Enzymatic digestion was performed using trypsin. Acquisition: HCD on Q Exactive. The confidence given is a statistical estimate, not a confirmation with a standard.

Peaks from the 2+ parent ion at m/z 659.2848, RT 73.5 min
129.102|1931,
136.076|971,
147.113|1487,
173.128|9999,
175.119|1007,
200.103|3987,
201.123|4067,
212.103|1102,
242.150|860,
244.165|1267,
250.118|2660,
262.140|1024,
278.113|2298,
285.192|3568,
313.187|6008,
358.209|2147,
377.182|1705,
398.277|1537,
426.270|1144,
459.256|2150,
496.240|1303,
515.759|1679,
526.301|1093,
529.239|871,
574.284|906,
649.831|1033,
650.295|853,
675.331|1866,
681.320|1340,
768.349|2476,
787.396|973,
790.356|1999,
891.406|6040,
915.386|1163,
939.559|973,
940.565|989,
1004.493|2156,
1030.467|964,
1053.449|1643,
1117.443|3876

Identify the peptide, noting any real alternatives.
SLSDM[+15.9949]SGQSFDK, firm, 99%

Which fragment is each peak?
129.10 [y1-H2O], 147.11 [y1], 173.13 [a2], 201.12 [b2], 262.14 [y2], 496.24 [y4], 681.32 [y6], 768.35 [y7], 915.39 [y8], 1053.45 [y10-CH4SO], 1117.44 [y10]

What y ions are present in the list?
y1, y2, y4, y6, y7, y8 and y10.